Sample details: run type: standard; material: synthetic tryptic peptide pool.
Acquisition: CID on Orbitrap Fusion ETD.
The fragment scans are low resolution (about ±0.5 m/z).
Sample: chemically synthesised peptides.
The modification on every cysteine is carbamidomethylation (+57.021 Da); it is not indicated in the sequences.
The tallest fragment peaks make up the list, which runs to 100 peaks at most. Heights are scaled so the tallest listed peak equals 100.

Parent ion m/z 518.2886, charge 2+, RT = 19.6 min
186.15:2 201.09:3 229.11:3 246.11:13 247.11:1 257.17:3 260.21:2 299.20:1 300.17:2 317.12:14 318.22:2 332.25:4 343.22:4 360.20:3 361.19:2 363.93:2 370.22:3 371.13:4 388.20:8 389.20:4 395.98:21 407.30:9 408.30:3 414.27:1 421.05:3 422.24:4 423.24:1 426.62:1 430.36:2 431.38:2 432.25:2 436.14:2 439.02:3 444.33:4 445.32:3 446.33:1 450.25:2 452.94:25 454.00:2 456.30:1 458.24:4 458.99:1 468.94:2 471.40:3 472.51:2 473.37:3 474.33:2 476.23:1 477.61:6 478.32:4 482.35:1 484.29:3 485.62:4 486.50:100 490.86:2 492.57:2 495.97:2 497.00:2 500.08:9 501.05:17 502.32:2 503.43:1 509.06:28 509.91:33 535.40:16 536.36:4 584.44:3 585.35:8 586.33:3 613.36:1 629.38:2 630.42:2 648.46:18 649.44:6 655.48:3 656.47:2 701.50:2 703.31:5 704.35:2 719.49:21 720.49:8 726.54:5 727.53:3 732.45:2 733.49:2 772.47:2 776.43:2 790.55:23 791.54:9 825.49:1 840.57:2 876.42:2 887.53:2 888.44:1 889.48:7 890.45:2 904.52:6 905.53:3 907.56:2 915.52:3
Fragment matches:
y2 +LK 260.21
y3 +M[Oxidation] 407.30
y4 +K 535.40
y5 +I 648.46
y6 +A 719.49
y7 +A 790.55
y7++ 395.98
y8 +N 904.52
y8++ 452.94
b2 +MN 246.11
b3 +A 317.12
b4 +A 388.20
b7 +IKM[Oxidation] 776.43
b8 +L 889.48
b2-NH3 229.11
b4-H2O 370.22
b4-NH3 371.13
b5-NH3 484.29
y3 13C 408.30
y4 13C 536.36
y5 13C 649.44
y6 13C 720.49
y7 13C 791.54
b8 13C 890.45
y8 13C 905.53
Candidate: MNAAIKM[Oxidation]LK
Certainty: confident, 99%
Modified residues: oxidation on M7 | Calculated mass: 1034.5617 Da | Precursor mass error: +1.0 ppm | Matched intensity: 40% | Bond coverage: 8 of 8 | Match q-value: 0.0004 | Observed mass: 1034.563 Da | Order not shown by the fragments: none